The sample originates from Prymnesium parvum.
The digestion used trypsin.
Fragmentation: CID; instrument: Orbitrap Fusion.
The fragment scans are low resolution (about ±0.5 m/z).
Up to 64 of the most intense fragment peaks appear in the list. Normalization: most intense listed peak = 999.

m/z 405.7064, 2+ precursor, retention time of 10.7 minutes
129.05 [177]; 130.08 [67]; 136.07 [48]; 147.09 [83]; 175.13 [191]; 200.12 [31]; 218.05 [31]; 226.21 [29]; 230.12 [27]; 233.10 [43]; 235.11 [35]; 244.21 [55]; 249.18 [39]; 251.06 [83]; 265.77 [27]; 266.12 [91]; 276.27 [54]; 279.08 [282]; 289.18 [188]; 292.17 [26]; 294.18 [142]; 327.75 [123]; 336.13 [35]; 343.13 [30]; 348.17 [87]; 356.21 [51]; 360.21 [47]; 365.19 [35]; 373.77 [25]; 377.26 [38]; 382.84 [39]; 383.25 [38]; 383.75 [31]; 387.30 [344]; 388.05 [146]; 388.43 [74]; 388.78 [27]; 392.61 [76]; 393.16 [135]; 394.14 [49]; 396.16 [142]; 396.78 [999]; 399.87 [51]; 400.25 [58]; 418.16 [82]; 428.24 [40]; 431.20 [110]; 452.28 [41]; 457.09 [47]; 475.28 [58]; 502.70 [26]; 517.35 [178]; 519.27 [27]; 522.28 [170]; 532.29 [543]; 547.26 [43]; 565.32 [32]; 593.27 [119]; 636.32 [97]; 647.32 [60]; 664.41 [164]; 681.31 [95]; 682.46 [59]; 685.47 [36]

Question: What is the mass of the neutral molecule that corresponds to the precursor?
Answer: The calculation (m/z − 1.00728) × 2 returns 809.398 Da.

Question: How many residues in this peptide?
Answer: Number of residues: 8.

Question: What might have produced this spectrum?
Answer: [+27.9949]-AGHVEAAK [90%]

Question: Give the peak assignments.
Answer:
129.05,a2
147.09,y1
200.12,y2-18
266.12,a3
289.18,y3
294.18,b3
327.75,y6^2
365.19,a4
393.16,b4
394.14,b4 13C
396.78,parent-18^2
400.25,y4-18
418.16,y4
517.35,y5
522.28,b5
565.32,a6
593.27,b6
636.32,y6-18 or a7
664.41,b7

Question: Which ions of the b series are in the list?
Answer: b3, b4, b5, b6 and b7.

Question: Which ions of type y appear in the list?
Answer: y1, y3, y4, y5 and y6.

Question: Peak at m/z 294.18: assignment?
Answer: The ion b3 gives the peak at m/z 294.18; it corresponds to the first 3 residues (AGH), charge 1+.

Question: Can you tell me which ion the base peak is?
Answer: The peak at m/z 396.78 is assigned to parent-18^2, which represents the whole peptide after loss of water.